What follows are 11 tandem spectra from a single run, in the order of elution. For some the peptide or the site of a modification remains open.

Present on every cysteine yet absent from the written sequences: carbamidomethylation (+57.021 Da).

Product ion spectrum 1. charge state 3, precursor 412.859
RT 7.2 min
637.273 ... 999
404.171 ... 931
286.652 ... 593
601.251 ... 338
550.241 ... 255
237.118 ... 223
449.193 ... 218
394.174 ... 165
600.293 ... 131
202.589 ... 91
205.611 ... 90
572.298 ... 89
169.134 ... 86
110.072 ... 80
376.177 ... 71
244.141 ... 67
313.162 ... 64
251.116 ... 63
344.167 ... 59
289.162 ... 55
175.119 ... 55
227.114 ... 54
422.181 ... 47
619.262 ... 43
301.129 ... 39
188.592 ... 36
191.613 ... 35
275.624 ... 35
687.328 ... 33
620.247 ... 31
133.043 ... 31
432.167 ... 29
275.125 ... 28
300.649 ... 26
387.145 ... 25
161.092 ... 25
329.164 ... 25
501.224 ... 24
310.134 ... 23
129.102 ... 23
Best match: SRCPVSTCNR (99%)
Matched intensity: 64%
Assignments:
637.273 ... 999 = y5
404.171 ... 931 = b3
286.652 ... 593 = unknown
601.251 ... 338 = unknown
550.241 ... 255 = y4
237.118 ... 223 = unknown
449.193 ... 218 = y3
394.174 ... 165 = unknown
600.293 ... 131 = b5
202.589 ... 91 = b3(2+)
205.611 ... 90 = unknown
572.298 ... 89 = a5
169.134 ... 86 = unknown
110.072 ... 80 = unknown
376.177 ... 71 = a3
244.141 ... 67 = b2
313.162 ... 64 = unknown
251.116 ... 63 = b4(2+)
344.167 ... 59 = b6(2+)
289.162 ... 55 = y2
175.119 ... 55 = y1
227.114 ... 54 = b2-NH3
422.181 ... 47 = unknown
619.262 ... 43 = y5-H2O
301.129 ... 39 = unknown
188.592 ... 36 = unknown
191.613 ... 35 = unknown
275.624 ... 35 = y4(2+)
687.328 ... 33 = b6
620.247 ... 31 = y5-NH3
133.043 ... 31 = immonium C(cam)
432.167 ... 29 = y3-NH3
275.125 ... 28 = unknown
300.649 ... 26 = b5(2+)
387.145 ... 25 = b3-NH3
161.092 ... 25 = unknown
329.164 ... 25 = unknown
501.224 ... 24 = b4
310.134 ... 23 = y5-H2O(2+)
129.102 ... 23 = unknown

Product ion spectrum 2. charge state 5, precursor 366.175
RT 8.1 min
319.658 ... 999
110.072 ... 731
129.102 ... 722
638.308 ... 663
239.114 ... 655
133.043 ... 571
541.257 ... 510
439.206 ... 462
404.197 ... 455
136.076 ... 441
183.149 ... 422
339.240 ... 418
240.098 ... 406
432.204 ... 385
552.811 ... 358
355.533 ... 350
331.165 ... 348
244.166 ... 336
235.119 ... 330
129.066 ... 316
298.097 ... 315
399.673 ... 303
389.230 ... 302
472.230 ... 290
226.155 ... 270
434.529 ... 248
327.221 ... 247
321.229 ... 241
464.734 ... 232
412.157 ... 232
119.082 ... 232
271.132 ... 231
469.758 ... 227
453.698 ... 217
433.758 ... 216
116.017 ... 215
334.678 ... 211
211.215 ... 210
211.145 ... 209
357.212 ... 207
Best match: THSSVRPYTCPHCPK (99%)
Matched intensity: 59%
Assignments:
319.658 ... 999 = y5(2+)
110.072 ... 731 = immonium H
129.102 ... 722 = y1-H2O
638.308 ... 663 = y5
239.114 ... 655 = b2
133.043 ... 571 = immonium C(cam)
541.257 ... 510 = y4
439.206 ... 462 = y10(3+)
404.197 ... 455 = y3
136.076 ... 441 = immonium Y
183.149 ... 422 = unknown
339.240 ... 418 = unknown
240.098 ... 406 = unknown
432.204 ... 385 = unknown
552.811 ... 358 = unknown
355.533 ... 350 = unknown
331.165 ... 348 = unknown
244.166 ... 336 = y2
235.119 ... 330 = PH internal
129.066 ... 316 = unknown
298.097 ... 315 = HC internal
399.673 ... 303 = y6(2+)
389.230 ... 302 = unknown
472.230 ... 290 = y11(3+)
226.155 ... 270 = y2-H2O
434.529 ... 248 = unknown
327.221 ... 247 = unknown
321.229 ... 241 = unknown
464.734 ... 232 = b8(2+)
412.157 ... 232 = unknown
119.082 ... 232 = unknown
271.132 ... 231 = y4(2+)
469.758 ... 227 = unknown
453.698 ... 217 = unknown
433.758 ... 216 = unknown
116.017 ... 215 = unknown
334.678 ... 211 = b6(2+)
211.215 ... 210 = unknown
211.145 ... 209 = unknown
357.212 ... 207 = unknown

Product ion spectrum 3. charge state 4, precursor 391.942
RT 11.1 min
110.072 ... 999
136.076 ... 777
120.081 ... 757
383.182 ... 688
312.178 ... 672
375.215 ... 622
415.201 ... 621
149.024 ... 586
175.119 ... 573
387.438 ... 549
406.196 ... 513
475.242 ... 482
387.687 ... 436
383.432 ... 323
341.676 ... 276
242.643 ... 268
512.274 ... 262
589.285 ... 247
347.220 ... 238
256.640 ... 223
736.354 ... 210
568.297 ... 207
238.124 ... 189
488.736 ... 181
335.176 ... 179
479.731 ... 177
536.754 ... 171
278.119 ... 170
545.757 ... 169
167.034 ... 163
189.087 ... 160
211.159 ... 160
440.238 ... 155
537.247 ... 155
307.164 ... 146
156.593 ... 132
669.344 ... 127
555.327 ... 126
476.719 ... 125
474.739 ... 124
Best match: RFAHTSEFNYHR (99%)
Matched intensity: 75%
Assignments:
110.072 ... 999 = immonium H
136.076 ... 777 = immonium Y
120.081 ... 757 = immonium F
383.182 ... 688 = unknown
312.178 ... 672 = y2
375.215 ... 622 = b3
415.201 ... 621 = b7(2+)
149.024 ... 586 = unknown
175.119 ... 573 = y1
387.438 ... 549 = precursor-H2O(4+)
406.196 ... 513 = b7-H2O(2+)
475.242 ... 482 = y3
387.687 ... 436 = precursor-NH3(4+)
383.432 ... 323 = unknown
341.676 ... 276 = b6-H2O(2+)
242.643 ... 268 = unknown
512.274 ... 262 = b4
589.285 ... 247 = y4
347.220 ... 238 = a3
256.640 ... 223 = b4(2+)
736.354 ... 210 = y5
568.297 ... 207 = unknown
238.124 ... 189 = y3(2+)
488.736 ... 181 = b8(2+)
335.176 ... 179 = unknown
479.731 ... 177 = b8-H2O(2+)
536.754 ... 171 = b9-H2O(2+)
278.119 ... 170 = unknown
545.757 ... 169 = b9(2+)
167.034 ... 163 = unknown
189.087 ... 160 = TS internal
211.159 ... 160 = unknown
440.238 ... 155 = unknown
537.247 ... 155 = b9-NH3(2+)
307.164 ... 146 = b5(2+)
156.593 ... 132 = y2(2+)
669.344 ... 127 = unknown
555.327 ... 126 = unknown
476.719 ... 125 = y7(2+)
474.739 ... 124 = unknown

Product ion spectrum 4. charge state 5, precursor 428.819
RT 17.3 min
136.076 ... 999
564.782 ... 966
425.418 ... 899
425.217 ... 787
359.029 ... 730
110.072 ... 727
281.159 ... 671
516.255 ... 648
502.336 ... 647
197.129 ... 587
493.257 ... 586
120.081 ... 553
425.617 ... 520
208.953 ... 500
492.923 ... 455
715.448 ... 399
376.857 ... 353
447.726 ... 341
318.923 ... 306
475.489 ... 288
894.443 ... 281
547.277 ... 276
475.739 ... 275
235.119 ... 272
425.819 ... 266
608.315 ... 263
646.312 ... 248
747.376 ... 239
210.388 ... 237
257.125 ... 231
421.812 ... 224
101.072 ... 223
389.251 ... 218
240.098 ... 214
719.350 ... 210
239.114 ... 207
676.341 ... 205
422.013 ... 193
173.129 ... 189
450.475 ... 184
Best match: QLTHQQIYPHFADGSNRK (90%)
Matched intensity: 59%
Assignments:
136.076 ... 999 = immonium Y
564.782 ... 966 = y10(2+)
425.418 ... 899 = precursor-NH3(5+)
425.217 ... 787 = precursor-H2O(5+)
359.029 ... 730 = unknown
110.072 ... 727 = immonium H
281.159 ... 671 = y5(2+)
516.255 ... 648 = y9(2+)
502.336 ... 647 = unknown
197.129 ... 587 = unknown
493.257 ... 586 = unknown
120.081 ... 553 = immonium F
425.617 ... 520 = precursor-NH3(5+) M+1
208.953 ... 500 = unknown
492.923 ... 455 = unknown
715.448 ... 399 = unknown
376.857 ... 353 = y10(3+)
447.726 ... 341 = y8(2+)
318.923 ... 306 = unknown
475.489 ... 288 = unknown
894.443 ... 281 = y8
547.277 ... 276 = unknown
475.739 ... 275 = unknown
235.119 ... 272 = PH internal
425.819 ... 266 = precursor-NH3(5+) M+2
608.315 ... 263 = b5
646.312 ... 248 = y11(2+)
747.376 ... 239 = y7
210.388 ... 237 = unknown
257.125 ... 231 = unknown
421.812 ... 224 = unknown
101.072 ... 223 = a1
389.251 ... 218 = unknown
240.098 ... 214 = unknown
719.350 ... 210 = b6-NH3
239.114 ... 207 = TH internal
676.341 ... 205 = y6
422.013 ... 193 = unknown
173.129 ... 189 = unknown
450.475 ... 184 = unknown
Apparently also in the isolation window: AANVLITR/2 at m/z 429.26, with 257.125: b3, 389.251: y3, 502.336: y4, 715.448: y6

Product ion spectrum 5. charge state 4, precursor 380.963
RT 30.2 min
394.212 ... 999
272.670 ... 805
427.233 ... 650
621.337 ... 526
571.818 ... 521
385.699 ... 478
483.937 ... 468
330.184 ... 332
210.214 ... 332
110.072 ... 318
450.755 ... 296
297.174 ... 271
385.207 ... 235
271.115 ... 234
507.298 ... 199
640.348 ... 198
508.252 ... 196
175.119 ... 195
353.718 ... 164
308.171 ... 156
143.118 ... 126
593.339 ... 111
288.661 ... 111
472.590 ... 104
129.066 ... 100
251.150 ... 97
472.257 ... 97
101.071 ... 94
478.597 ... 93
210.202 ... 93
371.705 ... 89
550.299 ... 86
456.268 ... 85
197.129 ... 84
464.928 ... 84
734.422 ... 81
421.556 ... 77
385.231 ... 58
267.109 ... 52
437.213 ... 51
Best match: AGLHELIQDAAARR (99%)
Matched intensity: 79%
Assignments:
394.212 ... 999 = y7(2+)
272.670 ... 805 = y5(2+)
427.233 ... 650 = y11(3+)
621.337 ... 526 = b6
571.818 ... 521 = y10(2+)
385.699 ... 478 = y7-NH3(2+)
483.937 ... 468 = y13(3+)
330.184 ... 332 = y6(2+)
210.214 ... 332 = unknown
110.072 ... 318 = immonium H
450.755 ... 296 = y8(2+)
297.174 ... 271 = unknown
385.207 ... 235 = y7-H2O(2+)
271.115 ... 234 = unknown
507.298 ... 199 = y9(2+)
640.348 ... 198 = y11(2+)
508.252 ... 196 = b5
175.119 ... 195 = y1
353.718 ... 164 = unknown
308.171 ... 156 = GLH internal
143.118 ... 126 = unknown
593.339 ... 111 = a6
288.661 ... 111 = unknown
472.590 ... 104 = unknown
129.066 ... 100 = b2
251.150 ... 97 = LH internal
472.257 ... 97 = unknown
101.071 ... 94 = a2
478.597 ... 93 = unknown
210.202 ... 93 = unknown
371.705 ... 89 = unknown
550.299 ... 86 = unknown
456.268 ... 85 = y4-NH3
197.129 ... 84 = unknown
464.928 ... 84 = y12(3+)
734.422 ... 81 = b7
421.556 ... 77 = unknown
385.231 ... 58 = y3-NH3
267.109 ... 52 = HE internal
437.213 ... 51 = GLHE internal

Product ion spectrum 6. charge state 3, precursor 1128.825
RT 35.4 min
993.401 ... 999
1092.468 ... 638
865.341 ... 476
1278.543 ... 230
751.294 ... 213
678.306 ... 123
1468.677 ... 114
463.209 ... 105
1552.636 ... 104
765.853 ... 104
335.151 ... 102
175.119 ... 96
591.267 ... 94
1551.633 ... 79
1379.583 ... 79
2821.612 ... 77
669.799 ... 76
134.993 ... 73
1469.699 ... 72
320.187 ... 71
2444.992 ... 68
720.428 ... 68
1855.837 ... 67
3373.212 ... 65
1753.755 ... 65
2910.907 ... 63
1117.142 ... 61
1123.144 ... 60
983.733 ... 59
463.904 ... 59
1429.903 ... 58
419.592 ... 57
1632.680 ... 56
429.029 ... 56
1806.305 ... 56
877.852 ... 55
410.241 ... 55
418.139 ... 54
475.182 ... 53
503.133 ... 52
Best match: LSSQCLHQNGETLYNSGDTWVQNCQQCR via the M+1 peak (60%); or LSSQCLHQNGETLYN(+0.98)SGDTWVQNCQQCR (30%)
Either deamidation, or the instrument picked a heavier isotope.
Assignments (best match):
993.401 ... 999 = y7
1092.468 ... 638 = y8
865.341 ... 476 = y6
1278.543 ... 230 = y9
751.294 ... 213 = y5
678.306 ... 123 = b12(2+)
1468.677 ... 114 = b13
463.209 ... 105 = y3
1552.636 ... 104 = y12 M+1
765.853 ... 104 = unknown
335.151 ... 102 = y2
175.119 ... 96 = y1
591.267 ... 94 = y4
1551.633 ... 79 = y12
1379.583 ... 79 = y10
2821.612 ... 77 = unknown
669.799 ... 76 = b12-NH3(2+)
134.993 ... 73 = unknown
1469.699 ... 72 = unknown
320.187 ... 71 = unknown
2444.992 ... 68 = unknown
720.428 ... 68 = unknown
1855.837 ... 67 = unknown
3373.212 ... 65 = unknown
1753.755 ... 65 = unknown
2910.907 ... 63 = unknown
1117.142 ... 61 = unknown
1123.144 ... 60 = unknown
983.733 ... 59 = unknown
463.904 ... 59 = unknown
1429.903 ... 58 = unknown
419.592 ... 57 = unknown
1632.680 ... 56 = unknown
429.029 ... 56 = unknown
1806.305 ... 56 = unknown
877.852 ... 55 = unknown
410.241 ... 55 = unknown
418.139 ... 54 = unknown
475.182 ... 53 = unknown
503.133 ... 52 = unknown

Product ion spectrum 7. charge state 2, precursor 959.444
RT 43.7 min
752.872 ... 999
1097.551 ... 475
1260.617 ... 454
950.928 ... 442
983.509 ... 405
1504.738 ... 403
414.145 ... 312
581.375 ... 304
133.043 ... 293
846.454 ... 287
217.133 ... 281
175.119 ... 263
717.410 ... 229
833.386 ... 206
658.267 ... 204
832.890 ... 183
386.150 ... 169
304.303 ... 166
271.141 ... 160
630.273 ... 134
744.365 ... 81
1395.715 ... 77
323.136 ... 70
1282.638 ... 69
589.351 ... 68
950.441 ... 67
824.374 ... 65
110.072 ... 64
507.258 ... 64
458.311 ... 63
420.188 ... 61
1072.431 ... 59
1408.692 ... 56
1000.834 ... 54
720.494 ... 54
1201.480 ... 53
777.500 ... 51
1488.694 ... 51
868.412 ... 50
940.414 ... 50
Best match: (-17.03)-QAACPFYNHEQMGLLR (99%)
Matched intensity: 79%
Assignments:
752.872 ... 999 = y12(2+)
1097.551 ... 475 = y9
1260.617 ... 454 = y10
950.928 ... 442 = precursor-NH3(2+)
983.509 ... 405 = y8
1504.738 ... 403 = y12
414.145 ... 312 = b4
581.375 ... 304 = unknown
133.043 ... 293 = immonium C(cam)
846.454 ... 287 = y7
217.133 ... 281 = unknown
175.119 ... 263 = y1
717.410 ... 229 = y6
833.386 ... 206 = y13(2+) M+1
658.267 ... 204 = b6
832.890 ... 183 = y13(2+)
386.150 ... 169 = a4
304.303 ... 166 = unknown
271.141 ... 160 = unknown
630.273 ... 134 = a6
744.365 ... 81 = y12-NH3(2+)
1395.715 ... 77 = unknown
323.136 ... 70 = unknown
1282.638 ... 69 = unknown
589.351 ... 68 = y5
950.441 ... 67 = precursor-H2O(2+)
824.374 ... 65 = y13-NH3(2+)
110.072 ... 64 = immonium H
507.258 ... 64 = unknown
458.311 ... 63 = y4
420.188 ... 61 = unknown
1072.431 ... 59 = b9
1408.692 ... 56 = unknown
1000.834 ... 54 = unknown
720.494 ... 54 = unknown
1201.480 ... 53 = b10
777.500 ... 51 = unknown
1488.694 ... 51 = unknown
868.412 ... 50 = y14(2+)
940.414 ... 50 = unknown

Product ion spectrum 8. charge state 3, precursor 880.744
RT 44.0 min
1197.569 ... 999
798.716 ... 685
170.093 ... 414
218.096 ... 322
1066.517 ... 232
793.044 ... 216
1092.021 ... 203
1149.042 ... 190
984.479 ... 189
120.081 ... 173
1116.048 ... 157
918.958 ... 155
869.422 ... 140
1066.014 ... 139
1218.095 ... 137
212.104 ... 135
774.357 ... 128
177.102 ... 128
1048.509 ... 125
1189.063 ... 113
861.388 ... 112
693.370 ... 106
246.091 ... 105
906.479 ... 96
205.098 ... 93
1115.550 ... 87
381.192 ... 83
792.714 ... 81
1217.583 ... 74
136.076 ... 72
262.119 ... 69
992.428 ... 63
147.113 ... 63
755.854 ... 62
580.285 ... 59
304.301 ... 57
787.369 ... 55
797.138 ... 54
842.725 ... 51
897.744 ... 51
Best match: NMPNSQMVNIRDMSDNVLYQNR via the M+1 peak (90%)
Matched intensity: 58%
Assignments:
1197.569 ... 999 = y20(2+)
798.716 ... 685 = y20(3+)
170.093 ... 414 = unknown
218.096 ... 322 = a2
1066.517 ... 232 = unknown
793.044 ... 216 = unknown
1092.021 ... 203 = y18(2+)
1149.042 ... 190 = y19(2+)
984.479 ... 189 = y16(2+)
120.081 ... 173 = unknown
1116.048 ... 157 = unknown
918.958 ... 155 = y15(2+)
869.422 ... 140 = y14(2+)
1066.014 ... 139 = unknown
1218.095 ... 137 = unknown
212.104 ... 135 = PN internal
774.357 ... 128 = unknown
177.102 ... 128 = unknown
1048.509 ... 125 = y17(2+)
1189.063 ... 113 = y20-NH3(2+)
861.388 ... 112 = unknown
693.370 ... 106 = y5
246.091 ... 105 = b2
906.479 ... 96 = y7
205.098 ... 93 = unknown
1115.550 ... 87 = unknown
381.192 ... 83 = unknown
792.714 ... 81 = unknown
1217.583 ... 74 = unknown
136.076 ... 72 = immonium Y
262.119 ... 69 = unknown
992.428 ... 63 = unknown
147.113 ... 63 = unknown
755.854 ... 62 = y12(2+)
580.285 ... 59 = y4
304.301 ... 57 = unknown
787.369 ... 55 = unknown
797.138 ... 54 = unknown
842.725 ... 51 = unknown
897.744 ... 51 = unknown

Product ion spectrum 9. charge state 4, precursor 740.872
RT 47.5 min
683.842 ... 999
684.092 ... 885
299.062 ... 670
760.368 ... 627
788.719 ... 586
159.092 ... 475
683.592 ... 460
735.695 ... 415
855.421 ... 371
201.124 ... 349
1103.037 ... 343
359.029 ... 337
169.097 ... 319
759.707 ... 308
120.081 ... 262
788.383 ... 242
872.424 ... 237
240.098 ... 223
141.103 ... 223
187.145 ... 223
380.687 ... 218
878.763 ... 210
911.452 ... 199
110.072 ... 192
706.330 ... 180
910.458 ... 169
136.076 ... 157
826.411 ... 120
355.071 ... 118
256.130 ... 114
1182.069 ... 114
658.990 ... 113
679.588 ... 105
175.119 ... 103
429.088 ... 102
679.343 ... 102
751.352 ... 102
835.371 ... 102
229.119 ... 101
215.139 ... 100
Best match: DLPASLSAPMSAAHQLQAMHAQSAELQR via the M+1 peak (60%)
Assignments:
683.842 ... 999 = y26(4+) M+1
684.092 ... 885 = y26(4+) M+2
299.062 ... 670 = unknown
760.368 ... 627 = unknown
788.719 ... 586 = y22(3+) M+1
159.092 ... 475 = unknown
683.592 ... 460 = y26(4+)
735.695 ... 415 = y20(3+)
855.421 ... 371 = unknown
201.124 ... 349 = a2
1103.037 ... 343 = y20(2+)
359.029 ... 337 = unknown
169.097 ... 319 = unknown
759.707 ... 308 = unknown
120.081 ... 262 = unknown
788.383 ... 242 = y22(3+)
872.424 ... 237 = unknown
240.098 ... 223 = unknown
141.103 ... 223 = unknown
187.145 ... 223 = unknown
380.687 ... 218 = unknown
878.763 ... 210 = y25(3+)
911.452 ... 199 = unknown
110.072 ... 192 = immonium H
706.330 ... 180 = unknown
910.458 ... 169 = unknown
136.076 ... 157 = unknown
826.411 ... 120 = unknown
355.071 ... 118 = unknown
256.130 ... 114 = unknown
1182.069 ... 114 = y22(2+)
658.990 ... 113 = unknown
679.588 ... 105 = unknown
175.119 ... 103 = y1
429.088 ... 102 = unknown
679.343 ... 102 = unknown
751.352 ... 102 = unknown
835.371 ... 102 = unknown
229.119 ... 101 = b2
215.139 ... 100 = unknown

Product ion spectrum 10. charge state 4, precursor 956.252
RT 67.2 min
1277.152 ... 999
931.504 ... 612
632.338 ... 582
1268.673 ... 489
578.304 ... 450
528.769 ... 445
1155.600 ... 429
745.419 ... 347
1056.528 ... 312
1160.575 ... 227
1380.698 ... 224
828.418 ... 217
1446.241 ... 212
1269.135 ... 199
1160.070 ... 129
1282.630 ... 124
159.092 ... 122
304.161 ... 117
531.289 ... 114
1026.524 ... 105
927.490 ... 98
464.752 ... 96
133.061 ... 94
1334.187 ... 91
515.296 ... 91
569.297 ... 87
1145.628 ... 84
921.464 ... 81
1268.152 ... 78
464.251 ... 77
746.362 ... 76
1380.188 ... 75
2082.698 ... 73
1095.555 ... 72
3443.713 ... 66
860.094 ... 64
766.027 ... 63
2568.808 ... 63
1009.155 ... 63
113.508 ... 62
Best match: TRGSIPTDVEVLPTETEIHNEPFLTLWLTQVER via the M+1 peak (55%); or TRGSIPTDVEVLPTETEIHN(+0.98)EPFLTLWLTQVER (35%)
Either deamidation, or the instrument picked a heavier isotope.
Assignments (best match):
1277.152 ... 999 = y21(2+)
931.504 ... 612 = y7
632.338 ... 582 = y5
1268.673 ... 489 = b12
578.304 ... 450 = b11(2+)
528.769 ... 445 = b10(2+)
1155.600 ... 429 = b11
745.419 ... 347 = y6
1056.528 ... 312 = b10
1160.575 ... 227 = b21(2+) M+1
1380.698 ... 224 = b25-NH3(2+)
828.418 ... 217 = b8
1446.241 ... 212 = unknown
1269.135 ... 199 = unknown
1160.070 ... 129 = b21(2+)
1282.630 ... 124 = unknown
159.092 ... 122 = immonium W
304.161 ... 117 = y2
531.289 ... 114 = y4
1026.524 ... 105 = unknown
927.490 ... 98 = b9
464.752 ... 96 = b9(2+) M+1
133.061 ... 94 = unknown
1334.187 ... 91 = unknown
515.296 ... 91 = b5
569.297 ... 87 = b11-H2O(2+)
1145.628 ... 84 = y9
921.464 ... 81 = unknown
1268.152 ... 78 = y21-H2O(2+)
464.251 ... 77 = b9(2+)
746.362 ... 76 = unknown
1380.188 ... 75 = b25-H2O(2+)
2082.698 ... 73 = unknown
1095.555 ... 72 = b20(2+)
3443.713 ... 66 = unknown
860.094 ... 64 = unknown
766.027 ... 63 = unknown
2568.808 ... 63 = unknown
1009.155 ... 63 = unknown
113.508 ... 62 = unknown

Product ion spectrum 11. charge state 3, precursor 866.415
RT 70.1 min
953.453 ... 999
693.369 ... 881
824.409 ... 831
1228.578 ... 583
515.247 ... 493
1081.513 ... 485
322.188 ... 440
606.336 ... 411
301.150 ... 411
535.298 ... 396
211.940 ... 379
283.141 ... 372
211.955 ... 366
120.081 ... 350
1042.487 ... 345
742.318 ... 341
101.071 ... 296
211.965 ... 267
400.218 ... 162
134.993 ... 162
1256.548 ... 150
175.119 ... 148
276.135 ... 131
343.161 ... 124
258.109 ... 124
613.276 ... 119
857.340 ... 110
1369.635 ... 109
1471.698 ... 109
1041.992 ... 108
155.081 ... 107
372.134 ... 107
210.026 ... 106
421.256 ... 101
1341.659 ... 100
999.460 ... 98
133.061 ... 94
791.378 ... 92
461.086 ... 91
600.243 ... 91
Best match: ATQVDPCNLQELFQEMSANVFR (99%)
Matched intensity: 81%
Assignments:
953.453 ... 999 = y8
693.369 ... 881 = y6
824.409 ... 831 = y7
1228.578 ... 583 = y10
515.247 ... 493 = b5
1081.513 ... 485 = y9
322.188 ... 440 = y2
606.336 ... 411 = y5
301.150 ... 411 = b3
535.298 ... 396 = y4
211.940 ... 379 = unknown
283.141 ... 372 = b3-H2O
211.955 ... 366 = unknown
120.081 ... 350 = immonium F
1042.487 ... 345 = unknown
742.318 ... 341 = PCNLQE internal
101.071 ... 296 = immonium Q
211.965 ... 267 = unknown
400.218 ... 162 = b4
134.993 ... 162 = unknown
1256.548 ... 150 = b11
175.119 ... 148 = y1
276.135 ... 131 = FQ internal
343.161 ... 124 = QVD internal
258.109 ... 124 = QE internal
613.276 ... 119 = PCNLQ internal
857.340 ... 110 = unknown
1369.635 ... 109 = b12
1471.698 ... 109 = unknown
1041.992 ... 108 = y17(2+)
155.081 ... 107 = b2-H2O
372.134 ... 107 = PCN internal
210.026 ... 106 = unknown
421.256 ... 101 = y3
1341.659 ... 100 = y11
999.460 ... 98 = b9
133.061 ... 94 = unknown
791.378 ... 92 = y13-NH3(2+)
461.086 ... 91 = unknown
600.243 ... 91 = unknown

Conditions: Organism: Homo sapiens. Sample conditions: strain: U2OS; material: cells; method: Q Exactive HF; fraction: F5. The peptides result from digestion with trypsin. Precursors were fragmented using HCD.